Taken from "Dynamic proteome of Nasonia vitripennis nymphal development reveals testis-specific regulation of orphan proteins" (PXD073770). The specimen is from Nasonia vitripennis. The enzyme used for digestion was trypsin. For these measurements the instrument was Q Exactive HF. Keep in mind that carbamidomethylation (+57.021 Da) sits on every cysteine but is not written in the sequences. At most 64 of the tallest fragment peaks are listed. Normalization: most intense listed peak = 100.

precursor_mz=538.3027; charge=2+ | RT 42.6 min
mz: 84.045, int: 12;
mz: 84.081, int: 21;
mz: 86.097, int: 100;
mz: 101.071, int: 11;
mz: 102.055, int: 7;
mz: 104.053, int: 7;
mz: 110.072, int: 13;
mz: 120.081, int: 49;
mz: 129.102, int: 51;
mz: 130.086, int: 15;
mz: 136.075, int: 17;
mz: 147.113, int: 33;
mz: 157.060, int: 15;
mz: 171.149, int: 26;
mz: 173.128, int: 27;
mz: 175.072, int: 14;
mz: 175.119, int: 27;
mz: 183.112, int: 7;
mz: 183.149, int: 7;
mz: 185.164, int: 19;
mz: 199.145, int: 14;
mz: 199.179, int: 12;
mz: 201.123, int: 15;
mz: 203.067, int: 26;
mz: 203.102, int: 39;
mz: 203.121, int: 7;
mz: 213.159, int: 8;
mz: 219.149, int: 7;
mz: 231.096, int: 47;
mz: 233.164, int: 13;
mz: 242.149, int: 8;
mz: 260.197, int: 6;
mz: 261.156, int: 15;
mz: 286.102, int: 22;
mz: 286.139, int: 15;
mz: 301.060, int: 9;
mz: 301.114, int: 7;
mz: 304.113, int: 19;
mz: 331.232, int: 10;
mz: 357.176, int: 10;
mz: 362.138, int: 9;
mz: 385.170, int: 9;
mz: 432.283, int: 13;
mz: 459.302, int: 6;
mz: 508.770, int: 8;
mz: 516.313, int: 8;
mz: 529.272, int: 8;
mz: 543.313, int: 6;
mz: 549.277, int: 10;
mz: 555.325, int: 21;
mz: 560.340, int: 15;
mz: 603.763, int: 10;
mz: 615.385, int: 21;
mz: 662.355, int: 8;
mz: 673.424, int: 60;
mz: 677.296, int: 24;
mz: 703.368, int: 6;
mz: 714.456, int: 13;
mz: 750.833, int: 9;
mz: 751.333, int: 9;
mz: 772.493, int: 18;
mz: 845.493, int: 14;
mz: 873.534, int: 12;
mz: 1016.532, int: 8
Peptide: SDTVLQTAIK
Estimated confidence: 0.99
PTMs: none | Molecular formula: C46H82N12O17 | Calculated mass: 1074.5921 Da | Bonds covered: 8 of 9 | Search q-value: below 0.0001 | Source protein: Serpin domain-containing protein (A0A7M7H4H3) | Species: Nasonia vitripennis | Order taken from the database: S1-D2
Marked peaks:
* 84.05 = immonium Q-NH3
* 84.08 = immonium K-NH3
* 86.10 = immonium L/I
* 101.07 = immonium Q
* 129.10 = y1-H2O
* 130.09 = y1-NH3
* 147.11 = y1
* 175.07 = a2
* 203.07 = b2
* 260.20 = y2
* 286.10 = b3-H2O
* 304.11 = b3
* 331.23 = y3
* 385.17 = b4-H2O
* 432.28 = y4
* 543.31 = y5-NH3
* 560.34 = y5
* 673.42 = y6
* 772.49 = y7
* 873.53 = y8